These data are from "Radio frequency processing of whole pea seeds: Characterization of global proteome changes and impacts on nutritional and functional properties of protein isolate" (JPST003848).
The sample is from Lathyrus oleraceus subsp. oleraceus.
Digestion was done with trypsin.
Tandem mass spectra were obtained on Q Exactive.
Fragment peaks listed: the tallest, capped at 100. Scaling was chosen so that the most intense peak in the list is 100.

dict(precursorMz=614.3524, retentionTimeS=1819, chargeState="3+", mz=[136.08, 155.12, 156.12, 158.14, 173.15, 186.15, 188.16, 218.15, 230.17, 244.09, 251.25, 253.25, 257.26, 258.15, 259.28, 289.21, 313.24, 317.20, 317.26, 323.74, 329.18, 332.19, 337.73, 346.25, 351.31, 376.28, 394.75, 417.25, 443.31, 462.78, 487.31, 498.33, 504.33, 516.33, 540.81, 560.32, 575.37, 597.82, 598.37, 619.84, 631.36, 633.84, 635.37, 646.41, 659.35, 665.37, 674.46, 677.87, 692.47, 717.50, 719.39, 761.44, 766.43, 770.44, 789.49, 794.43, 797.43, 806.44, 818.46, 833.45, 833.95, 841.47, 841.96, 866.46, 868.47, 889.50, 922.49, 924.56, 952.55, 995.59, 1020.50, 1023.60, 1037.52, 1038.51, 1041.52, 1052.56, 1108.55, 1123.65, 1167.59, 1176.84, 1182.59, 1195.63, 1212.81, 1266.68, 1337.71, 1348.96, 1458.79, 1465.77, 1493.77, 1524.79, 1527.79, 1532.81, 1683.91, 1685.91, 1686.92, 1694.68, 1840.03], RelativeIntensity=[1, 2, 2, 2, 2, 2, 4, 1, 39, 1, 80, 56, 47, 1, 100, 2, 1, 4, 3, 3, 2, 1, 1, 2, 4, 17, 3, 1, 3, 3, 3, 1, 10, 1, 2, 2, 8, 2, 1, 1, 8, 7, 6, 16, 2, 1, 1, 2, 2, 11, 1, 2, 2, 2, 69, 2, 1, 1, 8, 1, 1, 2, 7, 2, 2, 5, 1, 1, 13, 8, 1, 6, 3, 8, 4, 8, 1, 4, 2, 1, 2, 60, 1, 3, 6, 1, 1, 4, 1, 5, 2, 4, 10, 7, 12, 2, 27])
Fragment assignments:
y1: 376.28
y2: 504.33
y3: 575.37
y4: 646.41
y5: 761.44
y6: 818.46
y7: 889.50
y8: 1052.56
y9: 1167.59
b1: 317.20
b2: 674.46
b2++: 337.73
b3: 789.49
b4: 952.55
b5: 1023.60
b6++: 540.81
b7: 1195.63
b8: 1266.68
b8++: 633.84
b9: 1337.71
b10: 1465.77
y2-NH3: 487.31
a1: 289.21
a5: 995.59
int AGD: 244.09
imm. Y: 136.08
cleaved tag: 230.17
Match: [+229.1629]-SK[+229.1629]DYAGDAAQK[+229.1629] (99%)
Mods: a TMT 6/10/11-plex tag on the N-terminus, a TMT 6/10/11-plex tag on K2 and a TMT 6/10/11-plex tag on K11
Molecular formula: C72[13C]12H136N17[15N]3O25
Error: +3.0 ppm
Intensity explained: 38%
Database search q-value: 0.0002
Neutral mass: 1840.035 Da
Residues the ladder does not order: none